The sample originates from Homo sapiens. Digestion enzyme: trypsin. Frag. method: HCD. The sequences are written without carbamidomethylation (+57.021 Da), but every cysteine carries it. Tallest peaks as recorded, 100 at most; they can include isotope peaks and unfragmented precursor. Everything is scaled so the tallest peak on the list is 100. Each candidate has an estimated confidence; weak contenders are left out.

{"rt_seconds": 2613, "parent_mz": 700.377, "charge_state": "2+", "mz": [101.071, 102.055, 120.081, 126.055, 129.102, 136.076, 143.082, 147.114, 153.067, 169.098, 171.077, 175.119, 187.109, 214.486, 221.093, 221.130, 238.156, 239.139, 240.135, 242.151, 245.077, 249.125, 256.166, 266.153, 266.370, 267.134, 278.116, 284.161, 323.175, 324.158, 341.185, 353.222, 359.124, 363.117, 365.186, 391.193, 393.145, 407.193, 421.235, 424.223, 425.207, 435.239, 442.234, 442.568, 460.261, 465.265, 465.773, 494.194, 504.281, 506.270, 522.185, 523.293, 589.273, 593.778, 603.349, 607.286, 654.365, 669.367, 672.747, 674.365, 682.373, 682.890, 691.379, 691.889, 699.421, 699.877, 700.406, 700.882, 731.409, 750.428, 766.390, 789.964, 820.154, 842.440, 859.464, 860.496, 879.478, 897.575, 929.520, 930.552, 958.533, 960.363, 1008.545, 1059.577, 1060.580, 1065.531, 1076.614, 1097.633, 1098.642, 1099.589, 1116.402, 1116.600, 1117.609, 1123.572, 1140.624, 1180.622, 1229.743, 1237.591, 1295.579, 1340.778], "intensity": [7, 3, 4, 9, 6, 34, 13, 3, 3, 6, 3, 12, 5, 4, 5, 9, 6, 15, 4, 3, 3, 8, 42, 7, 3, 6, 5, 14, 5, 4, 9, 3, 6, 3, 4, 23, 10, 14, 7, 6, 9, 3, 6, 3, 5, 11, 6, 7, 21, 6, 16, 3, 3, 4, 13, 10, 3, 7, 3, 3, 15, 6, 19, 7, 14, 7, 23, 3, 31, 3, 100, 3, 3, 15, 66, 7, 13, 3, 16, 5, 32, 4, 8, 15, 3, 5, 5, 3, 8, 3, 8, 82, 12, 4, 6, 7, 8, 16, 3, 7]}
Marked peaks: 175.12 (y1); 391.19 (y3); 504.28 (y4); 603.35 (y5); 731.41 (y6); 859.46 (y7); 958.53 (y8); 1059.58 (y9); 1116.60 (y10); 171.08 (b1); 284.16 (b2); 341.19 (b3); 442.23 (b4); 669.37 (b6); 842.44 (y7-NH3); 421.24 (y7-H2O^2+); 1099.59 (y10-NH3); 266.15 (b2-H2O); 267.13 (b2-NH3); 323.18 (b3-H2O); 324.16 (b3-NH3); 424.22 (b4-H2O); 425.21 (b4-NH3); 523.29 (b5-H2O); 143.08 (a1); 256.17 (a2); 691.38 (precursor-H2O^2+); 101.07 (immonium Q); 102.06 (immonium E); 1060.58 (y9 M+1); 1117.61 (y10 M+1)
First choice: (ac)-QLGTVQQVISER, very strong, 99%
Modified residues: acetylation on the N-terminus
Molecular formula: C59H102N18O21
Monoisotopic mass: 1398.7467 Da
Intensity explained: 46%
Cleavages seen: 10 of 11
From protein: Collagen alpha-3(VI) chain (COL6A3, P12111)
Protein positions: 1193-1204
Neutral mass: 1398.739 Da
Order not shown by the fragments: S10-E11